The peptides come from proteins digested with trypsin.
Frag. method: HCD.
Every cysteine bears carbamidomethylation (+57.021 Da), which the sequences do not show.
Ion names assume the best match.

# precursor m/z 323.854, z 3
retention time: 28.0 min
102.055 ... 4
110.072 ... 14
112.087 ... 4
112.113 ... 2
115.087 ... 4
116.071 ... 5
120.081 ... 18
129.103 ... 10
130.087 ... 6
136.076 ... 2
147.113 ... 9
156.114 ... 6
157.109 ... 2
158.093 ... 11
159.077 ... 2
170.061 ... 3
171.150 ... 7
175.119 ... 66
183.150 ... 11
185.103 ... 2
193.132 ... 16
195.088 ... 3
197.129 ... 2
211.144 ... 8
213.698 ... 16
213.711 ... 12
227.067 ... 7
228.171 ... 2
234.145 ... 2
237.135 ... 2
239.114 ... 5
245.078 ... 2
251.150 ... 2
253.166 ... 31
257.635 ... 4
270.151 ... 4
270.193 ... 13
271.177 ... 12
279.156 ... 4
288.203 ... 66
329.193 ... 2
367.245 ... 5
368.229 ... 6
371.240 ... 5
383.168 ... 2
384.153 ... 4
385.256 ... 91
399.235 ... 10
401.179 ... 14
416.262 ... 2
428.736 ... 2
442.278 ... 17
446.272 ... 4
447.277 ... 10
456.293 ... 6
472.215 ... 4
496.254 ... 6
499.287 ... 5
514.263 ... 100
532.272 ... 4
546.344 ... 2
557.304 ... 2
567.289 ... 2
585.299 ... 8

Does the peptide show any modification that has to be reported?
No, there is none to report.

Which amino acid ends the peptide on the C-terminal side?
Arginine, symbol R.

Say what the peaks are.
102.055 is imm E; 112.087 is imm R-NH3; 157.109 is y1-H2O+; 158.093 is y1-NH3+; 175.119 is y1+; 183.150 is int(PL-CO); 193.132 is y3++; 211.144 is int(PL); 227.067 is int(ED-H2O); 245.078 is int(ED); 253.166 is b2-NH3+; 257.635 is b4++; 270.193 is b2+; 271.177 is y2-NH3+; 288.203 is y2+; 367.245 is y3-H2O+; 368.229 is y3-NH3+; 371.240 is a3+; 383.168 is int(RED-H2O); 385.256 is y3+; 399.235 is b3+; 401.179 is int(RED); 428.736 is y7++; 456.293 is y4+; 472.215 is int(REDA); 496.254 is b4-H2O+; 514.263 is b4+; 557.304 is a5+; 567.289 is b5-H2O+; 585.299 is b5+

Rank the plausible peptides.
LREDAPLR - 99%

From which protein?
LEM domain-containing protein 2 (LEMD2, Q8NC56, Homo sapiens), residues 68 to 75.